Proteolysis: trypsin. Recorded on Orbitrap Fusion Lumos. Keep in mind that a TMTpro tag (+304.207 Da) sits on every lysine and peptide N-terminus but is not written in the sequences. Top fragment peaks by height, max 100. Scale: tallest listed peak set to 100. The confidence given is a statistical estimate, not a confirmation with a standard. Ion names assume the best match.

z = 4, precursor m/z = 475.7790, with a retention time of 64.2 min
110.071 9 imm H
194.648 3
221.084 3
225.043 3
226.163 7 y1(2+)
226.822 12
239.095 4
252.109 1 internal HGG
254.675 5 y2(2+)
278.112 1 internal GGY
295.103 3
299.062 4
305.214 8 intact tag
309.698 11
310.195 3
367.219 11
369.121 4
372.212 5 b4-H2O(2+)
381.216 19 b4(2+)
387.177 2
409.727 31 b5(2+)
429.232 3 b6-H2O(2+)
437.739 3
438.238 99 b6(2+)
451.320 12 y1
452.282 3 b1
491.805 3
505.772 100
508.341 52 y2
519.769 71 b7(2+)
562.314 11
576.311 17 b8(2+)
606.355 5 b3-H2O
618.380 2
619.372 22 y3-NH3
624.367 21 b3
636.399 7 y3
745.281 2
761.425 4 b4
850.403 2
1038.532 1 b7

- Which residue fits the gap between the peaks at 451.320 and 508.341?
  It works out to 57.021, which fits glycine (G) (residue mass 57.021).

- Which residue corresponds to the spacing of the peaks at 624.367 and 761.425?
  The gap is 137.058, which matches histidine (H), residue mass 137.059.

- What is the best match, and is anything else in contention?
  FATHGGYLLQGK (99%)

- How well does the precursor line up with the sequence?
  +0.3 ppm, based on a calculated m/z of 475.7789.

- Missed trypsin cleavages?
  None.

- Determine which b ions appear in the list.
  b1, b3, b4, b5, b6, b7 and b8.

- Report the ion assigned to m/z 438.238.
  That's b6(2+) at m/z 438.238, in other words the first 6 residues (FATHGG), charge 2+.